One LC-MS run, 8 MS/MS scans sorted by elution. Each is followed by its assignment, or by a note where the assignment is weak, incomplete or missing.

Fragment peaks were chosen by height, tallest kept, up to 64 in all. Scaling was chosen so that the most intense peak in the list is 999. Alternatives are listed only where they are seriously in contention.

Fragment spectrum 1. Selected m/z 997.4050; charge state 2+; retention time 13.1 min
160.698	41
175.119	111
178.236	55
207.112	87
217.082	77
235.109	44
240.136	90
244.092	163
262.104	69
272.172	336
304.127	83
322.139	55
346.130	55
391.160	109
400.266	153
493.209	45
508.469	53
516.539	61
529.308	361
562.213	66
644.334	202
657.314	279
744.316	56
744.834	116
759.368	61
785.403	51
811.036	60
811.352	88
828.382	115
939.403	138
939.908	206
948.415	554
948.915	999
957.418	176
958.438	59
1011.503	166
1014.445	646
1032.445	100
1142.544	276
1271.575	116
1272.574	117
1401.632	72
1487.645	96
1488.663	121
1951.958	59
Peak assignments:
175.119: y1
272.172: y2
400.266: y3
529.308: y4
644.334: y5
759.368: y6
262.104: b3
939.403: b9
828.382: y7-H3PO4
957.418: y8-H3PO4
1014.445: y9-H3PO4
1142.544: y10-H3PO4
1271.575: y11-H3PO4
1487.645: y13-H3PO4
244.092: b3-H2O
391.160: b4-H2O
948.415: precursor-H3PO4 2+
207.112: int. SF-CO
217.082: int. SE
235.109: int. SF
304.127: int. SSF-H2O
322.139: int. SSF
948.915: precursor-H3PO4 2+ iso1
1272.574: y11-H3PO4 iso1
Rank 1: SSSFSEEKGES(ph)DDEKPR (secure, 99%)
Stretches of unproven order: F4-G9, E10-S11

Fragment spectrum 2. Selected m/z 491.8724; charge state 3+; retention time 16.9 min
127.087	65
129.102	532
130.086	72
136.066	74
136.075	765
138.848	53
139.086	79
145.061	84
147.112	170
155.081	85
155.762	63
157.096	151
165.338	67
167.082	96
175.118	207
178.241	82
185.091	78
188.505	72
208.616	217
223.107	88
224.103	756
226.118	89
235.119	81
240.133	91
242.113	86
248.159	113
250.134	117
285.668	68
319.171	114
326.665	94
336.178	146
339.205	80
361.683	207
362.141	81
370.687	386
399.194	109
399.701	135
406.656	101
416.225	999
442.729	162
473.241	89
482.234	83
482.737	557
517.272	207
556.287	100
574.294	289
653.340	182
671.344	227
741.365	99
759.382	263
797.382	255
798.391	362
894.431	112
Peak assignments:
175.118: y1
319.171: y3
416.225: y4
208.616: y4 2+
517.272: y5
574.294: y6
671.344: y7
336.178: y7 2+
145.061: b2
399.194: y4-NH3
250.134: y5-H2O 2+
556.287: y6-H2O
653.340: y7-H2O
370.687: y8-H3PO4 2+
797.382: y9-H3PO4
127.087: int. PG-CO
155.081: int. PG
157.096: int. SP-CO
167.082: int. SP-H2O
185.091: int. SP
224.103: int. SPG-H2O
242.113: int. SPG
136.075: immonium Y
Rank 1: SGYSSPGS(ph)PGTPGSR (probable, 90%) or SGYSS(ph)PGSPGTPGSR (outside chance, 5%)
Same sequence; the site is what is uncertain.
Stretches of unproven order: S1-G2, Y3-S8, G13-S14

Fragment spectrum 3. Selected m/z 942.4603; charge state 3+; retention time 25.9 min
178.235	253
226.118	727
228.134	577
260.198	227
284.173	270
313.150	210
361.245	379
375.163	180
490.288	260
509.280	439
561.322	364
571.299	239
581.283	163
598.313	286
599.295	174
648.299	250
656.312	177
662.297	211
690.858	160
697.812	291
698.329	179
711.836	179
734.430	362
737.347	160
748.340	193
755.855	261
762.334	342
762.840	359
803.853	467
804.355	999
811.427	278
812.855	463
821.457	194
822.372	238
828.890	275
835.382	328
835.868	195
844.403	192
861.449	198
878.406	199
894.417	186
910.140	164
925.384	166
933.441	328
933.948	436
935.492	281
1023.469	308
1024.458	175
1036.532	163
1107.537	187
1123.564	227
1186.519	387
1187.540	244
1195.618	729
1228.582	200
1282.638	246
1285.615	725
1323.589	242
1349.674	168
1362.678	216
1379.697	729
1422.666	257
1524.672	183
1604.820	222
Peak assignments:
284.173: y2
509.280: y4
734.430: y6
821.457: y7
935.492: y8
1195.618: y10
598.313: y10 2+
1282.638: y11
1379.697: y12
1604.820: y14
1362.678: y12-NH3
811.427: b8-H3PO4
1036.532: b10-H3PO4
1123.564: b11-H3PO4
313.150: int. PQS
375.163: int. PYN
Rank 1: AVKDTLS(ph)NPQSPQPSPYNSPKPQHK (outside chance, 35%) or AVKDT(ph)LSNPQSPQPSPYNSPKPQHK (outside chance, 35%) or AVKDTLSNPQS(ph)PQPSPYNSPKPQHK (outside chance, 20%)
Same sequence; the site is what is uncertain.

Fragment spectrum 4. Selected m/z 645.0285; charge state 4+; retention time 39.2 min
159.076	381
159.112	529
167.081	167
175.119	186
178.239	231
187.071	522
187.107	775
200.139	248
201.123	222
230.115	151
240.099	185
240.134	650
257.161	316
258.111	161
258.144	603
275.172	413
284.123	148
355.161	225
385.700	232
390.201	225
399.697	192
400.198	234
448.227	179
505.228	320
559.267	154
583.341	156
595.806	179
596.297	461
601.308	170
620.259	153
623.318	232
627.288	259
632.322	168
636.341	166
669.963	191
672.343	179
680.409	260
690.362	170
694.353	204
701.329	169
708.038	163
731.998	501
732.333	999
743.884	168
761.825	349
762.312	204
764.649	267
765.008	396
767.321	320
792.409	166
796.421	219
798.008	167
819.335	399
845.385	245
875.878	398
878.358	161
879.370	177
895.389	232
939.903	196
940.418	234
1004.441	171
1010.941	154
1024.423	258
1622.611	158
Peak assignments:
275.172: y2
390.201: y3
505.228: y4
620.259: y5
767.321: y6
895.389: y7
1024.423: y8
764.649: y19 3+
187.071: b2
257.161: y2-H2O
878.358: y7-NH3
761.825: y13-H3PO4 2+
819.335: y14-H3PO4 2+
875.878: y15-H3PO4 2+
939.903: y16-H3PO4 2+
1004.441: y17-H3PO4 2+
355.161: b4-H2O
159.076: a2
258.144: a3
Rank 1: ADVSVEKLDGES(ph)DKEQFDDDQK (secure, 99%)
Stretches of unproven order: A1-D2, S4-K14, Q21-K22

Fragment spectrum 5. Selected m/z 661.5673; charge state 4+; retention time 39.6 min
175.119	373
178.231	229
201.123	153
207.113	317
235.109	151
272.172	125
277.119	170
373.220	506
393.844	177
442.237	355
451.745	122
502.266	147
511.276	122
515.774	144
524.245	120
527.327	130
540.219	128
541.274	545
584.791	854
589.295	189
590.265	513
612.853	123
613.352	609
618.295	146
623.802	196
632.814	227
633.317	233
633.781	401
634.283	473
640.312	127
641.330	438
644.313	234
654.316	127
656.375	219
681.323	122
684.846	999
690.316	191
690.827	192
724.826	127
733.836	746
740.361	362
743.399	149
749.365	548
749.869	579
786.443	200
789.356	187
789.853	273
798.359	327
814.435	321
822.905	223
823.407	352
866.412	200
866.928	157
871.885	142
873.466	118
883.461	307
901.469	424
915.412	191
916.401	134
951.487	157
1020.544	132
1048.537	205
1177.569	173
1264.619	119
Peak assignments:
175.119: y1
373.220: y3
540.219: y4
590.265: y10 2+
393.844: y10 3+
633.781: y11 2+
690.316: y12 2+
733.836: y13 2+
798.359: y14 2+
871.885: y15 2+
915.412: y16 2+
634.283: y17 3+
527.327: b4
656.375: b5
743.399: b6
814.435: b7
901.469: b8
1048.537: b9
1177.569: b10
589.295: b10 2+
1264.619: b11
632.814: b11 2+
442.237: y4-H3PO4
654.316: y6-H3PO4
541.274: y10-H3PO4 2+
584.791: y11-H3PO4 2+
641.330: y12-H3PO4 2+
681.323: y12-H2O 2+
684.846: y13-H3PO4 2+
724.826: y13-H2O 2+
749.365: y14-H3PO4 2+
789.356: y14-H2O 2+
789.853: y14-NH3 2+
822.905: y15-H3PO4 2+
866.412: y16-H3PO4 2+
883.461: b8-H2O
515.774: b9-H2O 2+
623.802: b11-H2O 2+
786.443: a7
1020.544: a9
201.123: int. SL
207.113: int. SF-CO
235.109: int. SF
277.119: int. FE
633.317: b11 2+ iso1
749.869: y14-H3PO4 2+ iso1
823.407: y15-H3PO4 2+ iso1
Rank 1: RKLEESASFESLSPSSRPDS(ph)PTR (secure, 98%)
Stretches of unproven order: R1-E4, P14-D19, P21-T22

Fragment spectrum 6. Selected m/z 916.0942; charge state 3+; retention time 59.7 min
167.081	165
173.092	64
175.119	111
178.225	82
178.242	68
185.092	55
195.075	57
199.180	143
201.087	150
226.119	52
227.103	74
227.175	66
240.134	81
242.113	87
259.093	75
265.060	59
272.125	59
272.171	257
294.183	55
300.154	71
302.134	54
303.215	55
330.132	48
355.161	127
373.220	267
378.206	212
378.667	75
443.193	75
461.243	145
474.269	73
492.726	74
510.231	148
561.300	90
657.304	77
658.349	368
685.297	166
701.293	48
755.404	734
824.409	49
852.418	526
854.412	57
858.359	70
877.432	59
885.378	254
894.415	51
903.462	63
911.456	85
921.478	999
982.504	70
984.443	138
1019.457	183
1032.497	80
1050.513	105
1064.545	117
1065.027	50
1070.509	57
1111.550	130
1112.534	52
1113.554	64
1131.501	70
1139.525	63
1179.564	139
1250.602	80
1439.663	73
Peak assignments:
175.119: y1
373.220: y3
474.269: y4
561.300: y5
658.349: y6
755.404: y7
378.206: y7 2+
1019.457: y9
510.231: y9 2+
227.175: b2
982.504: b10
1111.550: b11
921.478: y9-H3PO4
461.243: y9-H3PO4 2+
1050.513: y10-H3PO4
1179.564: y11-H3PO4
1250.602: y12-H3PO4
199.180: a2
167.081: int. PS-H2O
173.092: int. TA
185.092: int. PS
201.087: int. AE
227.103: int. EP
242.113: int. SGP
259.093: int. EE
265.060: int. PS(ph)
272.125: int. PSS
300.154: int. VAE
302.134: int. TAE
330.132: int. AEE
Rank 1: LLPSSGPC(cam)VAEVSTAEEPS(ph)PPSTPTR (secure, 99%)
Stretches of unproven order: P3-A10, V12-E17, P18-S19, P24-T25

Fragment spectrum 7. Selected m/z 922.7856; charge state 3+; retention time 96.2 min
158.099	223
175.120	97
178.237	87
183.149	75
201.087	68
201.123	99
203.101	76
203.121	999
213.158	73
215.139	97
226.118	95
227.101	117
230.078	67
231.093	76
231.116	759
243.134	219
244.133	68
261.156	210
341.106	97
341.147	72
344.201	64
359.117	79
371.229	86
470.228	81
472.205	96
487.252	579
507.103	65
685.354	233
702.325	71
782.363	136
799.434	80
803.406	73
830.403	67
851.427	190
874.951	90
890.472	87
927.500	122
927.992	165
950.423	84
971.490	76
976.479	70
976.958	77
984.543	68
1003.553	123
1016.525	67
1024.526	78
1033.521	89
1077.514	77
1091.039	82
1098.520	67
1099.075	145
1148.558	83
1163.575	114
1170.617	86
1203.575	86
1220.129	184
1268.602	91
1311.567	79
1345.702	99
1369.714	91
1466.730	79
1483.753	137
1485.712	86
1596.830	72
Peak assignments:
261.156: y2
487.252: y4
244.133: y4 2+
685.354: y6
1466.730: y12
976.479: y17 2+
1268.602: y22 2+
231.116: b2
344.201: b3
702.325: b6
470.228: y4-NH3
851.427: y8-H3PO4
1483.753: y13-H3PO4
782.363: y13-H2O 2+
1596.830: y14-H3PO4
927.500: y17-H3PO4 2+
1024.526: y18-NH3 2+
1203.575: y21-NH3 2+
203.121: a2
201.123: int. LS
215.139: int. IE-CO
227.101: int. PE
230.078: int. ND
243.134: int. IE
341.147: int. PEN
371.229: int. LSGL
472.205: int. IEND
Rank 1: MVIENDLSGLIDFTRLPS(ph)PTPENK (probable, 85%)
Stretches of unproven order: M1-V2, E4-D6, S8-D12, F13-S18, P19-T20, P21-E22, N23-K24

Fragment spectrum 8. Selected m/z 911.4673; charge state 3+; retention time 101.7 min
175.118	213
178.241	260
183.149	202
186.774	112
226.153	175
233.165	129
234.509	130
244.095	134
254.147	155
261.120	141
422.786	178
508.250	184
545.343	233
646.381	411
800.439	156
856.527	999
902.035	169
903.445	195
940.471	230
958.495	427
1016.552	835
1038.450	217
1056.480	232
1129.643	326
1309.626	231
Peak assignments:
175.118: y1
545.343: y5
856.527: y8
1016.552: y9
1129.643: y10
1056.480: b9
1309.626: b12
958.495: b9-H3PO4
Rank 1: EEIS(ph)PHLAVPGVFFIC(cam)PLTGVTLR (probable, 90%)
Stretches of unproven order: E1-V9, P10-V12, P17-T19, G20-L23

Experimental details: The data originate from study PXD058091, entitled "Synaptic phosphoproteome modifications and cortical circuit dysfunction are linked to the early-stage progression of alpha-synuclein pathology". The sample under study is from Mus musculus. The protease used was trypsin. Mass spectrometer Orbitrap Fusion Lumos, fragmentation HCD.